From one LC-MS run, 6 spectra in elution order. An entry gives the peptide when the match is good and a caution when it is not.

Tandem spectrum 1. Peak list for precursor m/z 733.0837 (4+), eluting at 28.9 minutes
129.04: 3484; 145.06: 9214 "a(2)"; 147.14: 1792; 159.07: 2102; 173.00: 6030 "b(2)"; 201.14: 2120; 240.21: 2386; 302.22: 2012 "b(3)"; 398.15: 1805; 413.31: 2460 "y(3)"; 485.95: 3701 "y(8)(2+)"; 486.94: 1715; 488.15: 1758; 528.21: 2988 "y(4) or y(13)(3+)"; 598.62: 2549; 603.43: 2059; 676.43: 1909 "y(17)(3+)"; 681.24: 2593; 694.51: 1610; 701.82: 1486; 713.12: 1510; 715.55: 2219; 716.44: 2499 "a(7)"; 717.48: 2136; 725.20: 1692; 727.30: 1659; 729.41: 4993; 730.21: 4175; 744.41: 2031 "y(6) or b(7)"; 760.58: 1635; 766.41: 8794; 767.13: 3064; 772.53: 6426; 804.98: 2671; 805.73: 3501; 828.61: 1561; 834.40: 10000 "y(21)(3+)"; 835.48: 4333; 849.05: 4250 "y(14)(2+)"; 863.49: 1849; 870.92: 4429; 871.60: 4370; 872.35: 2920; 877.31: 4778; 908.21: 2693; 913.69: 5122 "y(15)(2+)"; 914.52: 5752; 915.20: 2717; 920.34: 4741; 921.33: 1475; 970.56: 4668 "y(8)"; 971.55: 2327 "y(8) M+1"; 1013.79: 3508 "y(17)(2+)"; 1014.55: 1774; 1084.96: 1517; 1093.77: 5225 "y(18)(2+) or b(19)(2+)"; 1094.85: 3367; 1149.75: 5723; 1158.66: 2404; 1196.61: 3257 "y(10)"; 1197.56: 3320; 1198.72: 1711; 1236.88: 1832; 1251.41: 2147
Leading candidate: TAEQSVQC(cam)SLEDEKKPEPETN(deam)DTHR, probability 0.95
Modifications: carbamidomethylation on C8 and deamidation on N21
Explained intensity: 34%

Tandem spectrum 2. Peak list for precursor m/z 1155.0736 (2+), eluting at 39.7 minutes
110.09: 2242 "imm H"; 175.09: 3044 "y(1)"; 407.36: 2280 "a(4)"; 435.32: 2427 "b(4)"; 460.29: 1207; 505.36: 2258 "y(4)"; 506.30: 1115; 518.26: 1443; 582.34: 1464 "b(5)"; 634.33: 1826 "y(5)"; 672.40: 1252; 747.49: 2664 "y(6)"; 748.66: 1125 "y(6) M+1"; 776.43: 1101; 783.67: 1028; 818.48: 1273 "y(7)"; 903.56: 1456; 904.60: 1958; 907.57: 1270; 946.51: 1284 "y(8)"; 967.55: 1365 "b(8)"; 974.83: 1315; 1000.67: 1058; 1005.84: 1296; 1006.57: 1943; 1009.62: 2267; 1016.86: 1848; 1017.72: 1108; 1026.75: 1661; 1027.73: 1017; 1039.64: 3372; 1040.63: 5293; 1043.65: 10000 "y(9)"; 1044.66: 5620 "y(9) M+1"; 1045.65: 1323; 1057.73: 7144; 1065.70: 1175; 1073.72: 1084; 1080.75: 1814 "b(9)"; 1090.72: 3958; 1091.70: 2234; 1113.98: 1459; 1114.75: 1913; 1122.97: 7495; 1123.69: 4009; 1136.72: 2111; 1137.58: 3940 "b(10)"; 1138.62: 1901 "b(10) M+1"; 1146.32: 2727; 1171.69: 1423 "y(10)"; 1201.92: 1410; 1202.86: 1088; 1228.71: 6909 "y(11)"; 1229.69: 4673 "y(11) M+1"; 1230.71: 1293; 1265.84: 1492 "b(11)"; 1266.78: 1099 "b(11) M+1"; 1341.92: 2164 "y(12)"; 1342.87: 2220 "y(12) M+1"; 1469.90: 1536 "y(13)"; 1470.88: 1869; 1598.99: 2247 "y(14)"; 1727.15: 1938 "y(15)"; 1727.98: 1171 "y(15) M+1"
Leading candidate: ILAHM(ox)QEQIGQPQALENSER via the M+1 peak, probability 0.99
Modifications: oxidation on M5
Explained intensity: 49%

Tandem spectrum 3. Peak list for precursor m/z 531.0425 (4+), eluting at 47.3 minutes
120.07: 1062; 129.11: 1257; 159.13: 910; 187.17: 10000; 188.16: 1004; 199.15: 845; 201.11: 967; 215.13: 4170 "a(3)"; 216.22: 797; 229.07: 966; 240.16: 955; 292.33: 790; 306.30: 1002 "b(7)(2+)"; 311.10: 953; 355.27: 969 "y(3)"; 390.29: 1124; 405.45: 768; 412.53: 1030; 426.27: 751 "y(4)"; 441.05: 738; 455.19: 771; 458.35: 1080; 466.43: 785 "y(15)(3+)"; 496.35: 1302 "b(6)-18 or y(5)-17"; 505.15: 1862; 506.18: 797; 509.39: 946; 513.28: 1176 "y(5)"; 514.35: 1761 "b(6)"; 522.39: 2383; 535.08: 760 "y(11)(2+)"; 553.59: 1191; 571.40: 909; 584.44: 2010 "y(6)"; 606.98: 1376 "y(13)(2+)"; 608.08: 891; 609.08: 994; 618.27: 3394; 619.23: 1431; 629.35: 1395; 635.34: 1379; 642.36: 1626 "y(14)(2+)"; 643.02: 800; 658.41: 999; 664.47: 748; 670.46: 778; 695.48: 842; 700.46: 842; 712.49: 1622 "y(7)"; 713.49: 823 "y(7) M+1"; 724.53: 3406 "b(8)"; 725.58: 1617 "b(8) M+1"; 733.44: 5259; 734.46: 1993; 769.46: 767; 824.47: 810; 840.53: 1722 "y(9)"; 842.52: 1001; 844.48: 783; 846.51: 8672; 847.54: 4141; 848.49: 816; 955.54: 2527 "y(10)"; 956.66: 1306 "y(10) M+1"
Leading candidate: GKGLASPLLAGSLDGAQASAHAK via the M+1 peak, probability 0.99
Modifications: none
Explained intensity: 30%

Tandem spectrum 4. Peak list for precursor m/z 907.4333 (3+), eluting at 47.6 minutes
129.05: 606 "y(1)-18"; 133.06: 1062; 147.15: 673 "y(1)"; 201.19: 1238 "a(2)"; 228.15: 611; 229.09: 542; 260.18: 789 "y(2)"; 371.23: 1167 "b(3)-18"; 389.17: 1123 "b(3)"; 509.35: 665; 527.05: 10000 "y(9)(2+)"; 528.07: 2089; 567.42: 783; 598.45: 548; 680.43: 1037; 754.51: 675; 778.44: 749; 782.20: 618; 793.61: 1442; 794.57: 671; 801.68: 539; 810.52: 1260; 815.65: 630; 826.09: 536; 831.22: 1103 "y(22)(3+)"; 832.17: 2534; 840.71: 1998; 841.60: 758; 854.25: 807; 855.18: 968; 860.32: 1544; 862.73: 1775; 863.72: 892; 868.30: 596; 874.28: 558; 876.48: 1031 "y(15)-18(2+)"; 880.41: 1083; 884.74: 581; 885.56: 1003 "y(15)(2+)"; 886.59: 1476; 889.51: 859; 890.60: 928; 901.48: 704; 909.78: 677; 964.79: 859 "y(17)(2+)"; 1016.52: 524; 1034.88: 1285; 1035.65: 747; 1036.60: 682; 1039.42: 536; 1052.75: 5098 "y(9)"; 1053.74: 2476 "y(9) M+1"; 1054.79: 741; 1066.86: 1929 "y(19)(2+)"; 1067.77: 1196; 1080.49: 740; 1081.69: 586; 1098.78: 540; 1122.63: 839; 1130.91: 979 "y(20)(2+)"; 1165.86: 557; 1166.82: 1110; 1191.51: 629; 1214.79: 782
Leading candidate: EVC(cam)AQGM(ox)SANAC(cam)EKDPRPLSEILK via the M+1 peak, probability 0.85; alternatively other, probability 0.15
Modifications: carbamidomethylation on C3, oxidation on M7 and carbamidomethylation on C12
Explained intensity: 40%

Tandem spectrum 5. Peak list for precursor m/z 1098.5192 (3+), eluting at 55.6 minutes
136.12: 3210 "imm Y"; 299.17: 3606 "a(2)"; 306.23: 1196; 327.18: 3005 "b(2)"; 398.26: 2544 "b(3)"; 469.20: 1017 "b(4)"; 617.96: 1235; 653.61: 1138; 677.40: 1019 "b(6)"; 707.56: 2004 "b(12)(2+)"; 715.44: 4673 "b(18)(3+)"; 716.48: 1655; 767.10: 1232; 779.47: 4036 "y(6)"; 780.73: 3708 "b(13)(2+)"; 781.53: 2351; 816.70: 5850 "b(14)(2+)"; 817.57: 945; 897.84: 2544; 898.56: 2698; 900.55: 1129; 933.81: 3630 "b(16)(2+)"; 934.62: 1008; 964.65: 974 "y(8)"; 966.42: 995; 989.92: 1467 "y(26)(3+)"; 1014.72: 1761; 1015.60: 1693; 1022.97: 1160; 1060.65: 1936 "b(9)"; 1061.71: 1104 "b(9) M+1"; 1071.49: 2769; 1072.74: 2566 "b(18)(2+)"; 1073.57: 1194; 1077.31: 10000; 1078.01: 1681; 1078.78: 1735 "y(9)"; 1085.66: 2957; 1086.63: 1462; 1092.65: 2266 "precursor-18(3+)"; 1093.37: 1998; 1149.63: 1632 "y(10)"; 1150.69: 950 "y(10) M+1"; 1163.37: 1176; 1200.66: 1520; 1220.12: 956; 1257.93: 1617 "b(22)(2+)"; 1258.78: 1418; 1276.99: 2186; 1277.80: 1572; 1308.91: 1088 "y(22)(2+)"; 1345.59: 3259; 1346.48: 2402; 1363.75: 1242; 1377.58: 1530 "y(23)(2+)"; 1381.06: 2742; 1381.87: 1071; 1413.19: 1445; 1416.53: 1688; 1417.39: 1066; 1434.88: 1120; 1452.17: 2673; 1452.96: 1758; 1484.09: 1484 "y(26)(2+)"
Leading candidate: YYAAAHNLRPQQFAYAYDANGKPM(ox)SWSR via the M+1 peak, probability 0.80; alternatively other, probability 0.20

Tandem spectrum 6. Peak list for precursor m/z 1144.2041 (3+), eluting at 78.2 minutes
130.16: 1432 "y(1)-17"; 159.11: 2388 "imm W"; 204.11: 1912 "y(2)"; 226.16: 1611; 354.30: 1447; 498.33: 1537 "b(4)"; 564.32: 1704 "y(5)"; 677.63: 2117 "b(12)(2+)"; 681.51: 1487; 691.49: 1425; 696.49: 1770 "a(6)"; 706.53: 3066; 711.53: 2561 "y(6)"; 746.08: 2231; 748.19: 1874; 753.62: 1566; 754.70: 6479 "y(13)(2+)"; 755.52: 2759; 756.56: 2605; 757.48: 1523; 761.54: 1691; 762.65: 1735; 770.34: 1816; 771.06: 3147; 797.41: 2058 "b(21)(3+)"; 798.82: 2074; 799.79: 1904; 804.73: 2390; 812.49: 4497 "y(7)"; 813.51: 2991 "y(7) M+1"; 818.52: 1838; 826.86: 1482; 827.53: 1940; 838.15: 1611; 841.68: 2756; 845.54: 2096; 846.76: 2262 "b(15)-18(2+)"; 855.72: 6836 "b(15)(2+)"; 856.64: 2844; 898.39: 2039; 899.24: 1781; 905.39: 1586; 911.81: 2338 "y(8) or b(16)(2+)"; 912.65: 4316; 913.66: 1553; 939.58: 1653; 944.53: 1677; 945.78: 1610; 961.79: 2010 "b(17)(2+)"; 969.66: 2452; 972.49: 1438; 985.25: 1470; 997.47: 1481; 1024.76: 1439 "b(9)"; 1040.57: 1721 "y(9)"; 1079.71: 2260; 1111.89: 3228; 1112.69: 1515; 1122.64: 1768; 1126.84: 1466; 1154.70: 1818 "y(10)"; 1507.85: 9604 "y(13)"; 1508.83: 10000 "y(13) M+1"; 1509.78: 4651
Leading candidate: VTC(cam)HPEKGDVDDWIGLVPQQNEVTFAC(cam)EGK via the M+2 peak, probability 0.90
Modifications: carbamidomethylation on C3 and carbamidomethylation on C27
Explained intensity: 44%

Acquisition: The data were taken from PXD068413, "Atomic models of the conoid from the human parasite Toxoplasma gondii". Species: Toxoplasma gondii. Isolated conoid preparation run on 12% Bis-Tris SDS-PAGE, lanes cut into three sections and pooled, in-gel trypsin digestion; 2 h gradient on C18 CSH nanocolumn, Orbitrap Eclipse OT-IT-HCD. Digested with trypsin. The mass spectrometer was Orbitrap Eclipse. Fragments were measured at unit resolution, so match them within 0.5 m/z.